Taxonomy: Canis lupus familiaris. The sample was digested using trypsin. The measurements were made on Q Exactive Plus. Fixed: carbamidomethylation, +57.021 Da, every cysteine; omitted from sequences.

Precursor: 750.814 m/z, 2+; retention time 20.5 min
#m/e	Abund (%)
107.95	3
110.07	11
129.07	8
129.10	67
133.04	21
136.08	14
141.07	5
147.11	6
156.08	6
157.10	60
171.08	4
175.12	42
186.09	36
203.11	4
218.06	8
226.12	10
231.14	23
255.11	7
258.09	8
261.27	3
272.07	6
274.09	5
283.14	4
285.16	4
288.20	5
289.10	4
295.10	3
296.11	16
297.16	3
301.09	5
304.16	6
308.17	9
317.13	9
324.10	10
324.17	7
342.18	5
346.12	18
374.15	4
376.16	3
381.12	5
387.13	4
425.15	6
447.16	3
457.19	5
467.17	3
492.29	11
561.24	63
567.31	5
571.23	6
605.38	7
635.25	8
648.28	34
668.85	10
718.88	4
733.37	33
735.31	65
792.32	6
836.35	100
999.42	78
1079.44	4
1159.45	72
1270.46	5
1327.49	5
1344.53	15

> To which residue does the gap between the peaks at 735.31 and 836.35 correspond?
Observed difference: 101.04. Matching residue: threonine (T). Residue mass: 101.05.

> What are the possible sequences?
1. GVGQCYTSSPCER, probability 99%

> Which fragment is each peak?
175.12 y1; 304.16 y2; 561.24 y4; 648.28 y5; 735.31 y6; 836.35 y7; 999.42 y8; 1159.45 y9; 1344.53 y11; 157.10 b2; 342.18 b4; 447.16 y3-NH3; 571.23 y9-H2O^2; 635.25 y10-H2O^2; 1327.49 y11-NH3; 324.17 b4-H2O; 129.10 a2; 186.09 internal GQ; 258.09 internal PC; 285.16 internal VGQ; 289.10 internal QC; 296.11 internal CY-CO; 324.10 internal CY; 346.12 internal GQC; 387.13 internal PCE; 425.15 internal CYT; 133.04 imm C(cam); 136.08 imm Y

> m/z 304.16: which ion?
m/z 304.16 represents y2, namely the last 2 residues (ER), charge 1+.